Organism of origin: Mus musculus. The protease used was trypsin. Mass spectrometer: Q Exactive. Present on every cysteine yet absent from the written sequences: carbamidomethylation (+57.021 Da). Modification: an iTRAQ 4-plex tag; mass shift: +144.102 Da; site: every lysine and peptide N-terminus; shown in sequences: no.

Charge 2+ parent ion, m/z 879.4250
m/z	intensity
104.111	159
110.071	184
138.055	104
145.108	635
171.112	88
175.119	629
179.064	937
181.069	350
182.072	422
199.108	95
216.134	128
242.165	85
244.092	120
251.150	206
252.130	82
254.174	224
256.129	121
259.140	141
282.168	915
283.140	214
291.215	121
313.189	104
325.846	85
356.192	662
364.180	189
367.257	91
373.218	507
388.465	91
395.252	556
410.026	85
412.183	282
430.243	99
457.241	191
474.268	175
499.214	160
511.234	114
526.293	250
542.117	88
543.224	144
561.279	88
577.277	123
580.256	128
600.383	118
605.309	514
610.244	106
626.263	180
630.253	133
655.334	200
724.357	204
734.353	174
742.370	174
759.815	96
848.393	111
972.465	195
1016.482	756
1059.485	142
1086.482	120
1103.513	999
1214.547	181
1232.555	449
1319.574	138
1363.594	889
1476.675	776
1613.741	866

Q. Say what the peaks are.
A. 175.119: y1, 373.218: y3, 474.268: y4, 605.309: y5, 734.353: y6, 848.393: y7, 1016.482: y9, 1103.513: y10, 1232.555: y11, 1363.594: y12, 1476.675: y13, 282.168: b1, 395.252: b2, 526.293: b3, 655.334: b4, 742.370: b5, 577.277: b9²⁺, 259.140: y2-NH3, 356.192: y3-NH3, 457.241: y4-NH3, 1086.482: y10-NH3, 1214.547: y11-H2O, 724.357: b5-H2O, 254.174: a1, 367.257: a2, 171.112: internal TP-CO, 199.108: internal TP, 244.092: internal NE, 256.129: internal SPA, 283.140: internal PAN, 412.183: internal PANE, 543.224: internal PANEM, 110.071: H immonium, 145.108: intact tag

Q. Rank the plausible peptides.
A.
1) HLMESPANEMTPTR [secure]

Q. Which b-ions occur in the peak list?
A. b1, b2, b3, b4, b5 and b9.